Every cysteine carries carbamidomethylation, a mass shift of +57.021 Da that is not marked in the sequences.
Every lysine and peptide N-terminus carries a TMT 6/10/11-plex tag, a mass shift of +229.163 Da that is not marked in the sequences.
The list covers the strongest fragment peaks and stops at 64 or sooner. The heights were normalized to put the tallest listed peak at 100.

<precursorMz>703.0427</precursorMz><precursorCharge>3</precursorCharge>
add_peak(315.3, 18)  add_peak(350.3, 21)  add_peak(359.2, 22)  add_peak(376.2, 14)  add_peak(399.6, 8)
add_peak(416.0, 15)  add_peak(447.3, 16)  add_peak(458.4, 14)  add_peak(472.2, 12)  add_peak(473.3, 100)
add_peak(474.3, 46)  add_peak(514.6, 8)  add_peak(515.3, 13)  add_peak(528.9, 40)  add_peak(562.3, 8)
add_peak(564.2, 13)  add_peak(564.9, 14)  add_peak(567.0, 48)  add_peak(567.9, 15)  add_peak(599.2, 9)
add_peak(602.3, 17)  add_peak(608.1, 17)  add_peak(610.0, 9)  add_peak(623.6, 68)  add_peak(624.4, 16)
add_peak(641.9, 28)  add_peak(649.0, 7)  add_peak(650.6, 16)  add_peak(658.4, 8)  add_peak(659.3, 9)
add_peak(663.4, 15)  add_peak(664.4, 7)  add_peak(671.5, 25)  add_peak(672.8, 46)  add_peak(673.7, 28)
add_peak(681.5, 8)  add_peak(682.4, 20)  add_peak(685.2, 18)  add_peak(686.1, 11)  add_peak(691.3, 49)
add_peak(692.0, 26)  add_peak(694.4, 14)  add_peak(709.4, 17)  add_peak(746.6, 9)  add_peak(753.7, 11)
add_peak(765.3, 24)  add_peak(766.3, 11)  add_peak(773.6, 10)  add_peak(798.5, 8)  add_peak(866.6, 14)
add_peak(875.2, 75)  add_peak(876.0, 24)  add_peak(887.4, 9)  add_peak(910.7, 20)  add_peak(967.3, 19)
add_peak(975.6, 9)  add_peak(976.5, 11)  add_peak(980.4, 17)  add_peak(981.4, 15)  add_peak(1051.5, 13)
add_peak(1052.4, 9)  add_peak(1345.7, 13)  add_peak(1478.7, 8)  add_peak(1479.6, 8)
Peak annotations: 359.2 y3 | 602.3 y5 | 765.3 y6 | 447.3 y7^2+ | 980.4 y8 | 1051.5 y9 | 515.3 b2 | 472.2 b5^2+ | 528.9 b6^2+ | 564.2 b7^2+ | 608.1 b8^2+ | 753.7 b10^2+ | 875.2 b12^2+ | 910.7 b13^2+ | 967.3 b14^2+ | 1478.7 y12-17 | 766.3 y6 13C | 1052.4 y9 13C | 1479.6 y12-17 13C
Leading candidate: REPW(+31.99)LLASQYQDAIR - 75%
Precursor neutral mass: 2106.106 Da

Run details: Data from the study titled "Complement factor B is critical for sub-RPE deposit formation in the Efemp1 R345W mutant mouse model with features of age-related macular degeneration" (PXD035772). Taxonomy: Mus musculus. Proteolysis was carried out with trypsin. Spectra were acquired by CID fragmentation; the instrument was Orbitrap Fusion Lumos. Fragment m/z values are accurate only to about 0.5.